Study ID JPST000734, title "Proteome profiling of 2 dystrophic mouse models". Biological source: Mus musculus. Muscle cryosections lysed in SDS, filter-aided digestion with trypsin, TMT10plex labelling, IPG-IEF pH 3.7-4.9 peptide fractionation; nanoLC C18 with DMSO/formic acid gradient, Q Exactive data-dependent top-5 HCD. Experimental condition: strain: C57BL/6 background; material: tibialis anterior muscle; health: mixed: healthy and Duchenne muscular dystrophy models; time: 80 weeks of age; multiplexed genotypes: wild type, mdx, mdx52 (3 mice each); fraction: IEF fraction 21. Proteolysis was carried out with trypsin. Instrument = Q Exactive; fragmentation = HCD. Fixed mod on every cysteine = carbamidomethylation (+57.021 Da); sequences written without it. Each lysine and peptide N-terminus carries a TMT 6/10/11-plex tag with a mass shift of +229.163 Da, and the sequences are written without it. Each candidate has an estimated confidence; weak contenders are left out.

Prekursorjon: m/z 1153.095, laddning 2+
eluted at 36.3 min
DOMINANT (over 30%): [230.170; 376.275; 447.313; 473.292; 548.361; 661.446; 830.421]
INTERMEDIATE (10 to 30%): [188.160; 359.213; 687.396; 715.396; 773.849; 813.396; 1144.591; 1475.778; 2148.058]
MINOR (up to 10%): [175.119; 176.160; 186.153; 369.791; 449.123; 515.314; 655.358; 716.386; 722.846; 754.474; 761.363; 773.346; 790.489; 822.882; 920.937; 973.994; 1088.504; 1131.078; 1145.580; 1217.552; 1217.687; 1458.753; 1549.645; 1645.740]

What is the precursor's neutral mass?
2304.175 Da. Working: subtract the proton mass 1.00728 from the m/z, then multiply by 2.

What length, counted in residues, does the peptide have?
It contains 16 residues.

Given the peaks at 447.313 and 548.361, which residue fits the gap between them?
A gap of 101.048 fits threonine (T), residue mass 101.048.

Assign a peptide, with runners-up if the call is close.
#1 ERAEDEEEINAELTAK (prob. 99%)

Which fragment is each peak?
830.421 b5, 230.170 whole tag, 376.275 y1, 447.313 y2, 548.361 y3, 661.446 y4, 1475.778 y11, 687.396 a4, 715.396 b4, 359.213 b1, 813.396 b5-NH3, 1144.591 precursor-NH3(2+), 1217.552 b8, 515.314 b2, 1088.504 b7, 822.882 b12(2+), 973.994 y15(2+), 722.846 b10(2+), 1458.753 y11-NH3, 790.489 y5, 1217.687 y9, 920.937 b14-H2O(2+)

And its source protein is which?
Myosin-2 (Myh2, G3UW82), residues 931 to 946 (not unique: other genes encoding it, 4).

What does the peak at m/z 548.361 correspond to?
Peak at m/z 548.361, assigned y3: the last 3 residues (TAK), charge 1+.